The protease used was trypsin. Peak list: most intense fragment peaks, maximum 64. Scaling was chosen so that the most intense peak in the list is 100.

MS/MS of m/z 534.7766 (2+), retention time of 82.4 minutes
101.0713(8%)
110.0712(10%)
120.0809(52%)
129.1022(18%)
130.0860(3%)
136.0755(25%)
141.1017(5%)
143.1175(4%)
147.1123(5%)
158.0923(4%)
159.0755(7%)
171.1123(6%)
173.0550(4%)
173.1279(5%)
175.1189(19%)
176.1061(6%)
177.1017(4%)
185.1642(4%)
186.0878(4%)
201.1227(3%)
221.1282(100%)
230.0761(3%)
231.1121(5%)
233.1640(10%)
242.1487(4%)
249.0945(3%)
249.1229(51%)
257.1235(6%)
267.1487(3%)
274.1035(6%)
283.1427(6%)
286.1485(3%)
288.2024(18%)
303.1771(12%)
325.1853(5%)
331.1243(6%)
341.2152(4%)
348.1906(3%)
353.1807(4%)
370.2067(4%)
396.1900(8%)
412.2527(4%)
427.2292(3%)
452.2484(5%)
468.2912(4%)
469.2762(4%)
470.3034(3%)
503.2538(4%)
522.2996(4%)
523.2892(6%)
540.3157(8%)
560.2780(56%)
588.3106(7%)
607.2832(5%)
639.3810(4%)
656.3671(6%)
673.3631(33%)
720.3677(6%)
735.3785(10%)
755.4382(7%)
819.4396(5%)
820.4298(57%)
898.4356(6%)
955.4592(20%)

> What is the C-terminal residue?
Arginine [R].

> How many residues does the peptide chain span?
It has 9 residues.

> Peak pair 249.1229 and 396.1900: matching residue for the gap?
Gap 147.0671: phenylalanine (F), residue mass 147.0684.

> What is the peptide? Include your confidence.
TFFLGAEQR (secure, 99%)

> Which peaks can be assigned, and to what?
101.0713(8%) imm(Q)
110.0712(10%) unknown
120.0809(52%) imm(F)
129.1022(18%) unknown
130.0860(3%) unknown
136.0755(25%) unknown
141.1017(5%) unknown
143.1175(4%) internal LG-CO
147.1123(5%) unknown
158.0923(4%) y1-NH3
159.0755(7%) unknown
171.1123(6%) internal LG
173.0550(4%) unknown
173.1279(5%) unknown
175.1189(19%) y1
176.1061(6%) unknown
177.1017(4%) unknown
185.1642(4%) unknown
186.0878(4%) unknown
201.1227(3%) unknown
221.1282(100%) a2
230.0761(3%) unknown
231.1121(5%) b2-H2O
233.1640(10%) unknown
242.1487(4%) internal LGA
249.0945(3%) unknown
249.1229(51%) b2
257.1235(6%) unknown
267.1487(3%) unknown
274.1035(6%) unknown
283.1427(6%) unknown
286.1485(3%) y2-NH3
288.2024(18%) unknown
303.1771(12%) y2
325.1853(5%) unknown
331.1243(6%) unknown
341.2152(4%) unknown
348.1906(3%) unknown
353.1807(4%) unknown
370.2067(4%) unknown
396.1900(8%) b3
412.2527(4%) unknown
427.2292(3%) unknown
452.2484(5%) unknown
468.2912(4%) unknown
469.2762(4%) unknown
470.3034(3%) unknown
503.2538(4%) y4
522.2996(4%) unknown
523.2892(6%) unknown
540.3157(8%) unknown
560.2780(56%) y5
588.3106(7%) unknown
607.2832(5%) unknown
639.3810(4%) unknown
656.3671(6%) unknown
673.3631(33%) y6
720.3677(6%) unknown
735.3785(10%) unknown
755.4382(7%) unknown
819.4396(5%) unknown
820.4298(57%) y7
898.4356(6%) unknown
955.4592(20%) unknown

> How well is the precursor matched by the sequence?
m/z (calc) = 534.7773; error = -1.3 ppm.